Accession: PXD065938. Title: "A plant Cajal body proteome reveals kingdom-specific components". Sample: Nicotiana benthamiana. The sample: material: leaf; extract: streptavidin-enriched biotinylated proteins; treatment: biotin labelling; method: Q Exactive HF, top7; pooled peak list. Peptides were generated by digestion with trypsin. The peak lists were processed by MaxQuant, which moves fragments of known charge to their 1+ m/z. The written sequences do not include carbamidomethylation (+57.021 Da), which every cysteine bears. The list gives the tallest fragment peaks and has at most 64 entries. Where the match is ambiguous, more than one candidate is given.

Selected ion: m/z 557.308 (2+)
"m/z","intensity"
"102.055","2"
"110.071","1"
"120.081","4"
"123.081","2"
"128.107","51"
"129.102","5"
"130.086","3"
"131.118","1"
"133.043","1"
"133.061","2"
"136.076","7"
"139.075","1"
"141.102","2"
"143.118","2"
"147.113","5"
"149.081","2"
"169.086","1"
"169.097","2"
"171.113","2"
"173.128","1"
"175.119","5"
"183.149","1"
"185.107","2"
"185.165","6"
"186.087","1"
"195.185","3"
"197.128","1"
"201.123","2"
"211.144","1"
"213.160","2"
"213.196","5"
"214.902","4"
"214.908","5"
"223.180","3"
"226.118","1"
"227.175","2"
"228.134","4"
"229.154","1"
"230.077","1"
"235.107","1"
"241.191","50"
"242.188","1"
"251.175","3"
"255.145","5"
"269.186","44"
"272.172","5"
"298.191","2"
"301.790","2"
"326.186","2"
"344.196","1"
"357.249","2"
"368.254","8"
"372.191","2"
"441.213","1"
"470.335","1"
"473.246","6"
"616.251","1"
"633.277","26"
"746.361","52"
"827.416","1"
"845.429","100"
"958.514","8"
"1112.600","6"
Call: (+42.01)-IIVICSNPR, probability 0.75 / other, probability 0.25
Annotated peaks:
* 845.429 = y7+
* 746.361 = y6+
* 128.107 = a1+
* 241.191 = a2+
* 269.186 = b2+
* 633.277 = y5+
* 368.254 = b3+
* 958.514 = y8+
* 185.165 = internal IV-CO
* 473.246 = y4+
* 255.145 = y2-NH3+
* 175.119 = y1+
* 272.172 = y2+
* 251.175 = b2-H2O+
* 213.160 = internal IV
* 616.251 = y5-NH3+
* 133.043 = Imm-C(cam)
* 827.416 = y7-H2O+